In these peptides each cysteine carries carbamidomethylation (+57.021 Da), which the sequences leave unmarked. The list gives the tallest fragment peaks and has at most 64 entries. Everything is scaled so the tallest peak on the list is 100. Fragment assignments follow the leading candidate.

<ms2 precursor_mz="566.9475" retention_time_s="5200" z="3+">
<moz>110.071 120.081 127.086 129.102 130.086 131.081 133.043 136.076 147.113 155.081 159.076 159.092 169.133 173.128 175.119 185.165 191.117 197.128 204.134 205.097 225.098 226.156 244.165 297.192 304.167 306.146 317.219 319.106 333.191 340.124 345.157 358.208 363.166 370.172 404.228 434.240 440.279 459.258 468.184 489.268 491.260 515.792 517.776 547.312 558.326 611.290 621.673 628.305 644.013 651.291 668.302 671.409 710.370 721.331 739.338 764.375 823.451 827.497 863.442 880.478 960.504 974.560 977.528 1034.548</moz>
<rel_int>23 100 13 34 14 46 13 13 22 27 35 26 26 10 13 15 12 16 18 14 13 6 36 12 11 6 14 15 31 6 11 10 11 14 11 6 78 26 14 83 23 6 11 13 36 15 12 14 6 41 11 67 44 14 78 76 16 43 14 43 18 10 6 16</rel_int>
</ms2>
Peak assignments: 147.113 y1, 333.191 y2, 404.228 y3, 491.260 y4, 651.291 y5, 764.375 y6, 863.442 y7, 960.504 y8, 159.076 b2, 306.146 b6++, 739.338 b7, 370.172 b7++, 129.102 y1-H2O, 130.086 y1-NH3, 721.331 b7-H2O, 131.081 a2, 244.165 a3, 319.106 int CSA, 340.124 int SHD, 345.157 int SAW, 468.184 int SHDQ, 110.071 imm. H, 133.043 imm. C(cam), 159.092 imm. W
Suggested sequence: ASISHDQPVLCSAWK
Probability correct: 0.99
Elemental formula: C74H115N21O23S
Calculated monoisotopic mass: 1697.8195 Da
Error: +0.7 ppm
Explained intensity: 40%
Cleavages seen: 10 of 14
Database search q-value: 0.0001
Measured neutral mass: 1697.821 Da
Order taken from the database: A1-S2, I3-D6

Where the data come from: Enzyme: trypsin. Source instrument: Q Exactive.